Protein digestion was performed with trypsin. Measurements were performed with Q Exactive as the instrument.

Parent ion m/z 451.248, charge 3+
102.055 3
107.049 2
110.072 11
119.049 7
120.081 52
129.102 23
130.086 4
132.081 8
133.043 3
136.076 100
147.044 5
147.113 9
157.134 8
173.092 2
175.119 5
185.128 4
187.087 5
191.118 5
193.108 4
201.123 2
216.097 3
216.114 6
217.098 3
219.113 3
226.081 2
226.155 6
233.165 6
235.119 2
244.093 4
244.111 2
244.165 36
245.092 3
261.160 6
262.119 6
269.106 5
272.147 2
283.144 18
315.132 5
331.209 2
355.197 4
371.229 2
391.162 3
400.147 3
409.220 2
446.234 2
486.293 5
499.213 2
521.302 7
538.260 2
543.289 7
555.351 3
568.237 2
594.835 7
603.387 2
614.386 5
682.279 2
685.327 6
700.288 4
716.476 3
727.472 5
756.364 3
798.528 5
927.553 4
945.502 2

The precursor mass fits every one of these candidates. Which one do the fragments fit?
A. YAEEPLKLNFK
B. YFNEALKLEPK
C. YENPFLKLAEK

B, i.e. YFNEALKLEPK. Counting the matched b and y ions gives 4 for A, 8 for B and 2 for C.

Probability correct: 99%
Interpreted peaks: Imm-E 102.055, Imm-F 120.081, y1-H2O 129.102, y1-NH3 130.086, Imm-Y 136.076, y1 147.113, AL-CO internal 157.134, AL internal 185.128, NE-CO internal 216.097, NE-H2O internal 226.081, y2-H2O 226.155, NE internal 244.093, y2 244.165, FN internal 262.119, a2 283.144, NEA internal 315.132, y3-H2O 355.197, KLE internal 371.229, FNE internal 391.162, y4 486.293, y9++ 521.302, y10++ 594.835, y5 614.386, y6 727.472, y8 927.553
Likely also present: FAFEYAR, charge 2, m/z 452.22; its peaks: y1 175.119, b2 219.113, y3 409.220, y4 538.260, y5 685.327, y6 756.364